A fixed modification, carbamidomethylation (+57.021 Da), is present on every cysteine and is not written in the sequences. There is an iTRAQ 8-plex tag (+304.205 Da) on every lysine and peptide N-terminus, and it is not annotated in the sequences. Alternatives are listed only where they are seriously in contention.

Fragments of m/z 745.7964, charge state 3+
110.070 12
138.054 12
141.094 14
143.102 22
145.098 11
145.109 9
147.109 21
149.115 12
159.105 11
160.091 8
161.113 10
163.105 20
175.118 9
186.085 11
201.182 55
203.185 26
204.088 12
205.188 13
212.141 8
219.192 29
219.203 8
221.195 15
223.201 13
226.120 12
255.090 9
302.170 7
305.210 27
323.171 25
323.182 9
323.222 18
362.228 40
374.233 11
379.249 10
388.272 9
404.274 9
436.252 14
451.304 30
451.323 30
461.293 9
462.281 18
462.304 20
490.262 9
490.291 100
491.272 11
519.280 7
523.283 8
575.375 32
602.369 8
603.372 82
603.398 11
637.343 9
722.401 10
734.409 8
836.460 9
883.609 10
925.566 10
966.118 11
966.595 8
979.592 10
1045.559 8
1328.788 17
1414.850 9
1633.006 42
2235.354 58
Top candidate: GQIPPQISNLKK (probable, 90%)
Modified residues: only the fixed ones
Formula: C80[13C]21H175N26[15N]3O26
Calculated mass: 2234.3879 Da
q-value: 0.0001
Neutral mass: 2234.367 Da
Peak assignments: 451.32 is y1, 883.61 is y2, 1633.01 is y9, 362.23 is b1, 490.29 is b2, 603.37 is b3, 462.30 is a2, 575.38 is a3, 323.17 is internal-PPQ, 436.25 is internal-QIPP, 523.28 is internal-PPQIS, 305.21 is cleaved tag

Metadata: Material from Arachis hypogaea was analysed. The sample: run type: fraction series; material: shell; extract: high-pH reversed-phase peptide fraction; itraq channels: mixed treatment conditions. Digestion: trypsin. Acquired on TripleTOF 5600.